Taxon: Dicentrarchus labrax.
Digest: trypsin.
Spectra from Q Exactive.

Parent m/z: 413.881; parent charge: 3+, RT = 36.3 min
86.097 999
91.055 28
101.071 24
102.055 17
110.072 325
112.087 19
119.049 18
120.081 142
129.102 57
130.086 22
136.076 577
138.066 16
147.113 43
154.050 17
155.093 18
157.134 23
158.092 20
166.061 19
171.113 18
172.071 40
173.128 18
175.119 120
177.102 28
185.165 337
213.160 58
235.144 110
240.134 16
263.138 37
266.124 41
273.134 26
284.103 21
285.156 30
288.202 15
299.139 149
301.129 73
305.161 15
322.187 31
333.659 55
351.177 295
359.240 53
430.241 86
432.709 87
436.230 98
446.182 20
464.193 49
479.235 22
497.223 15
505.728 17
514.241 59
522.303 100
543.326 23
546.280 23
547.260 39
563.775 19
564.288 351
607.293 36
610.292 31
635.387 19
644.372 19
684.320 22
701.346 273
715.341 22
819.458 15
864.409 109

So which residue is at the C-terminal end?
Arginine (R).

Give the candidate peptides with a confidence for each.
  LVYYHQNFR (99%)

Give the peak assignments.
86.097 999 immonium L/I
91.055 28 unknown
101.071 24 immonium Q
102.055 17 unknown
110.072 325 immonium H
112.087 19 immonium R-NH3
119.049 18 unknown
120.081 142 immonium F
129.102 57 unknown
130.086 22 unknown
136.076 577 immonium Y
138.066 16 unknown
147.113 43 unknown
154.050 17 unknown
155.093 18 unknown
157.134 23 unknown
158.092 20 y1-NH3
166.061 19 unknown
171.113 18 unknown
172.071 40 unknown
173.128 18 unknown
175.119 120 y1
177.102 28 unknown
185.165 337 a2
213.160 58 b2
235.144 110 int VY-CO
240.134 16 unknown
263.138 37 int VY
266.124 41 int HQ
273.134 26 int YH-CO
284.103 21 unknown
285.156 30 unknown
288.202 15 unknown
299.139 149 unknown
301.129 73 int YH
305.161 15 y2-NH3
322.187 31 y2
333.659 55 unknown
351.177 295 y5 2+
359.240 53 unknown
430.241 86 unknown
432.709 87 y6 2+
436.230 98 y3
446.182 20 unknown
464.193 49 int YYH
479.235 22 unknown
497.223 15 unknown
505.728 17 y7-NH3 2+
514.241 59 y7 2+
522.303 100 unknown
543.326 23 unknown
546.280 23 y4-H2O
547.260 39 y4-NH3
563.775 19 y8 2+
564.288 351 y4
607.293 36 unknown
610.292 31 unknown
635.387 19 unknown
644.372 19 unknown
684.320 22 y5-NH3
701.346 273 y5
715.341 22 unknown
819.458 15 unknown
864.409 109 y6
Likely also present: GGGHVAQIYAIR/3 at m/z 414.56, with 172.071 b3; 288.202 y2; 359.240 y3; 479.235 b6; 522.303 y4; 607.293 b7; 635.387 y5